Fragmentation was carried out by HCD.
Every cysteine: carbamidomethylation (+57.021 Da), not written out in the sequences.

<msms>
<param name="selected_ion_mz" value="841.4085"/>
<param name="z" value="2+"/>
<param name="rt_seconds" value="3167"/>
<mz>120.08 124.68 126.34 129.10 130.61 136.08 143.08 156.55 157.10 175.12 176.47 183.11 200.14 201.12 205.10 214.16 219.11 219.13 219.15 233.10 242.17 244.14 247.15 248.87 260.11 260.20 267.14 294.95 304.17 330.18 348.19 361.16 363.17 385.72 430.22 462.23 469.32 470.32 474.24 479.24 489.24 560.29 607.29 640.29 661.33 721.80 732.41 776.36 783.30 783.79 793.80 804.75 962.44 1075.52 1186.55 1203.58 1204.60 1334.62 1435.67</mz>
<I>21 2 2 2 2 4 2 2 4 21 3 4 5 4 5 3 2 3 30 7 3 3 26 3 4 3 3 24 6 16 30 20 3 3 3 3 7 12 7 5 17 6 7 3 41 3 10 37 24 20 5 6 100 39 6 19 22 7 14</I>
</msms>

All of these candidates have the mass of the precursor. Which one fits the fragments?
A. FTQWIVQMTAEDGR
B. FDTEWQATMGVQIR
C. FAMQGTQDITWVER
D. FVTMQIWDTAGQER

Chosen: D (FVTMQIWDTAGQER). Matched fragment ions of the b and y series: 2 for A, 1 for B, 3 for C and 15 for D.

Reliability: 99%
Marked peaks:
* 120.08 = immonium F
* 175.12 = y1
* 183.11 = internal VT-H2O
* 201.12 = internal VT
* 205.10 = internal TM-CO
* 219.15 = a2
* 233.10 = internal TM
* 247.15 = b2
* 260.11 = internal MQ
* 304.17 = y2
* 330.18 = b3-H2O
* 348.19 = b3
* 361.16 = internal TMQ
* 474.24 = internal TMQI
* 479.24 = b4
* 489.24 = y4
* 560.29 = y5
* 607.29 = b5
* 661.33 = y6
* 776.36 = y7
* 962.44 = y8
* 1075.52 = y9
* 1186.55 = y10-NH3
* 1203.58 = y10
* 1334.62 = y11
* 1435.67 = y12